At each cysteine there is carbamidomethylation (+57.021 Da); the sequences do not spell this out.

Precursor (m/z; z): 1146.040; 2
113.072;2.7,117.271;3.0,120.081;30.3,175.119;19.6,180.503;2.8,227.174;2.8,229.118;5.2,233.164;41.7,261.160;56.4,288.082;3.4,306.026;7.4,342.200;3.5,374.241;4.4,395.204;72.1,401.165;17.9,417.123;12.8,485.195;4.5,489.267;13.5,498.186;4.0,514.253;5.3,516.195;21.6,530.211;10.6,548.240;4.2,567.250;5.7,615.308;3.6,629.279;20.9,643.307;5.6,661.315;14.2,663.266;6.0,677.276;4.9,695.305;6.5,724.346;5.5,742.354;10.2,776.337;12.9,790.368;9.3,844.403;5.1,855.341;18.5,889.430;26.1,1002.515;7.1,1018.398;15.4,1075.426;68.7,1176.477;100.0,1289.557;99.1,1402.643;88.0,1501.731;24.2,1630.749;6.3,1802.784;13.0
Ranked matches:
1. FLLDGDEVIITGYCQGDGYR (prob. 99%)
Modifications: only the fixed ones
Chemical formula: C101H151N25O34S
Calculated mass: 2290.0576 Da
Matched intensity: 87%
Organism: Homo sapiens
Precursor neutral mass: 2290.065 Da
Fragment matches: 175.119 = y1, 395.204 = y3, 567.250 = y5, 695.305 = y6, 855.341 = y7, 1018.398 = y8, 1075.426 = y9, 1176.477 = y10, 1289.557 = y11, 1402.643 = y12, 1501.731 = y13, 1630.749 = y14, 1802.784 = y16, 261.160 = b2, 374.241 = b3, 489.267 = b4, 661.315 = b6, 790.368 = b7, 889.430 = b8, 1002.515 = b9, 742.354 = y13-H2O²⁺, 643.307 = b6-H2O, 233.164 = a2, 227.174 = LL internal, 229.118 = LD internal, 288.082 = DGD internal, 342.200 = LLD internal, 401.165 = LDGD internal, 417.123 = DGDE internal, 120.081 = F immonium

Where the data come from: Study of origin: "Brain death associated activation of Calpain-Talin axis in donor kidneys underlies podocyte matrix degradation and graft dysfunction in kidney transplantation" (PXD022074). Sample origin: Homo sapiens. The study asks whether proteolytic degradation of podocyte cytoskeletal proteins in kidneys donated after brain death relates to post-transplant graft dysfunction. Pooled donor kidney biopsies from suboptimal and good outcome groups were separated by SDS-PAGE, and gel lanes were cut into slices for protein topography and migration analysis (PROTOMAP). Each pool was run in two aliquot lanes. Sample conditions: run type: fraction series; material: kidney cortex biopsy, pooled; fraction: gel slice 15. Digestion protease: trypsin. Instrument = Q Exactive HF.